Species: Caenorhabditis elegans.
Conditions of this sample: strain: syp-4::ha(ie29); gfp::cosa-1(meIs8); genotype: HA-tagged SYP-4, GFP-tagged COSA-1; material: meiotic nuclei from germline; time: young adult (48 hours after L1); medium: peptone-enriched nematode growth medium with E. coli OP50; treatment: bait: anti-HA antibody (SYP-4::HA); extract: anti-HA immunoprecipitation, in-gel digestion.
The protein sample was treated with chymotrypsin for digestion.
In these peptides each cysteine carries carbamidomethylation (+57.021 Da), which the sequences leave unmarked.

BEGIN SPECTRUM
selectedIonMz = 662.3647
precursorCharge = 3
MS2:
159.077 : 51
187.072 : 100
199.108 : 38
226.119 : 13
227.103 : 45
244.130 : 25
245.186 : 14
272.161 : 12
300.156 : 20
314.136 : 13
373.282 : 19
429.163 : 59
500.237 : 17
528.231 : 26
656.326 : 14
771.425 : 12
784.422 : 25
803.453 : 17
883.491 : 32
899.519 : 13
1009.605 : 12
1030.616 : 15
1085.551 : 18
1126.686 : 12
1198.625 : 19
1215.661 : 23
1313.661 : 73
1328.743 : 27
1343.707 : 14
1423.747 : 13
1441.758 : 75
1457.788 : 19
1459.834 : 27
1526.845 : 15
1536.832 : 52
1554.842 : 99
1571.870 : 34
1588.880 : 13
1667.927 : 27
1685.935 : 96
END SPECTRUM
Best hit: DALPESDVKKVSDLDKLL 90%
Monoisotopic mass: 1984.0728 Da
Precursor error: -0.3 ppm
Backbone bonds with an ion: 8 of 17
Organism: Caenorhabditis elegans
Residues whose order the peaks leave open: D1-A2, S6-K9, K10-V11, S12-D15
Fragment ions:
ion	m/z
a2	159.077
b2	187.072
y2	245.186
a3	272.161
b3	300.156
internal-PES	314.136
y3	373.282
internal-PESD	429.163
internal-PESDV	528.231
internal-PESDVK	656.326
y7	803.453
y9	1030.616
y13	1459.834
y14-NH3	1571.870
y14	1588.880
y15-H2O	1667.927
y15	1685.935